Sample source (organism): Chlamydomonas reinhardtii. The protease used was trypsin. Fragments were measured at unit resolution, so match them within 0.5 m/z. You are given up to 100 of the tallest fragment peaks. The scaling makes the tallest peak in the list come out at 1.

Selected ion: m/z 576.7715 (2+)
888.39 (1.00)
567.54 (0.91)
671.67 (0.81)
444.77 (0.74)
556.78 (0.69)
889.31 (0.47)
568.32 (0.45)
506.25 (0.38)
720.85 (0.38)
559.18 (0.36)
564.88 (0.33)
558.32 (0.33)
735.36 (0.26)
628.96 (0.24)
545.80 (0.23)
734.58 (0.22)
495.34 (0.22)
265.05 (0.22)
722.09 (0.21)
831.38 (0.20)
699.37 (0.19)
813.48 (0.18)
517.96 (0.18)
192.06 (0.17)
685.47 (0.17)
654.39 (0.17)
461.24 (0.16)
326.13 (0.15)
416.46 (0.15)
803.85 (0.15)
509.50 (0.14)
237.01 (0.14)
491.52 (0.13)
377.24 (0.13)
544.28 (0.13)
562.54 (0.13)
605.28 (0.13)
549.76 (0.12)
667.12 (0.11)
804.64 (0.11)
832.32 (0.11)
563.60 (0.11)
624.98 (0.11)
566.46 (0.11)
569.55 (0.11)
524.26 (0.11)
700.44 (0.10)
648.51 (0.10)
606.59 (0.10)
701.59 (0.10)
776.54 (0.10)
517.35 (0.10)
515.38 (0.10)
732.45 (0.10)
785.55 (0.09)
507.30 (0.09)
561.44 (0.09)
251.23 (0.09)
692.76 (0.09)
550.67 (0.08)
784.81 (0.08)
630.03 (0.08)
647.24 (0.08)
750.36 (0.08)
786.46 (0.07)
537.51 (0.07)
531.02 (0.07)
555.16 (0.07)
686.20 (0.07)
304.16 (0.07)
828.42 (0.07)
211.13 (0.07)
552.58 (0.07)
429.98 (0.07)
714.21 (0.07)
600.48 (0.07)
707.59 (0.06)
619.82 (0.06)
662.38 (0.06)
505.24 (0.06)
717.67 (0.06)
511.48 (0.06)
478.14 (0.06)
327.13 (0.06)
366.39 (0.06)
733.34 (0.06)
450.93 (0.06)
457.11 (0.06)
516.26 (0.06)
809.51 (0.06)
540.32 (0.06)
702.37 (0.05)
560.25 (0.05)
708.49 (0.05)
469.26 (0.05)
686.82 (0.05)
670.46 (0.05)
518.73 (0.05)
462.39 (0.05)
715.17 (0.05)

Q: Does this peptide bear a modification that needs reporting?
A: No modification to report.

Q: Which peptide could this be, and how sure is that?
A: YTGPEVEAMR - firm, 99%

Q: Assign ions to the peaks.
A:
* 237.01 = a2
* 265.05 = b2
* 304.16 = b3-18
* 377.24 = y3
* 444.77 = y8^2+
* 495.34 = y9^2+
* 506.25 = y4
* 507.30 = y4 isotope
* 567.54 = precursor-18^2+
* 605.28 = y5
* 647.24 = b6
* 831.38 = y7
* 832.32 = y7 isotope
* 888.39 = y8
* 889.31 = y8 isotope

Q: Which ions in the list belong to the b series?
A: b2 and b6.

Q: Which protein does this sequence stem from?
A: Uncharacterized protein (CHLRE_02g097650v5, A8I274), residues 277 to 286.

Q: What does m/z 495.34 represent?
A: The ion y9^2+ accounts for m/z 495.34: the last 9 residues (TGPEVEAMR), charge 2+.